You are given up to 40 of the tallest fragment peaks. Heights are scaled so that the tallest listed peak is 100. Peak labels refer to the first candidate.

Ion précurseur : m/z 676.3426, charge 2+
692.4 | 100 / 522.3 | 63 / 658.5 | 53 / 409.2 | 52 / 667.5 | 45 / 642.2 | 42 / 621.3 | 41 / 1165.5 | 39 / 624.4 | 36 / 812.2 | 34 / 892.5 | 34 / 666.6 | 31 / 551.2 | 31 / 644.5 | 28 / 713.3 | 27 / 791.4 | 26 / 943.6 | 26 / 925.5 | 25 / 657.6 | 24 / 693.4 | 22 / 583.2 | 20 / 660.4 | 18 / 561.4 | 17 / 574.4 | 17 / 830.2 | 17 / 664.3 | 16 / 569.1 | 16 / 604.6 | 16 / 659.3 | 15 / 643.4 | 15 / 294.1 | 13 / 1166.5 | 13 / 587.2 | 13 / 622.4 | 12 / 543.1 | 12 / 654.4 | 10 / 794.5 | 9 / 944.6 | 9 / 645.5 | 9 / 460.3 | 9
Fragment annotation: {"294.1": "y2", "409.2": "y3", "522.3": "y4", "621.3": "y5", "692.4": "y6", "791.4": "y7", "892.5": "y8", "1165.5": "y11", "583.2": "y11++", "460.3": "b5", "561.4": "b6", "660.4": "b7", "943.6": "b10", "574.4": "y11-H2O++", "713.3": "b8-H2O", "925.5": "b10-H2O", "667.5": "p-H2O++", "622.4": "y5 13C", "693.4": "y6 13C", "944.6": "b10 13C", "1166.5": "y11 13C"}
Sequence: SVSDATVAVLDM(ox)K, 99%
PTMs: oxidation on M12; Formula: C56H98N14O22S; Monoisotopic mass: 1350.6701 Da; Share of listed intensity explained: 60%; Cleavages seen: 8 of 12; Protein: Thermosome subunit 3 (cct3, Q9HHA2); Observed mass: 1350.671 Da

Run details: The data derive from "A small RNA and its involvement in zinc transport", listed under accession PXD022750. The material is from Haloferax volcanii. The sample was digested using trypsin. MS2 spectra: CID, acquired on LTQ Orbitrap Velos. Low-resolution MS/MS; allow 0.5 m/z on fragment masses.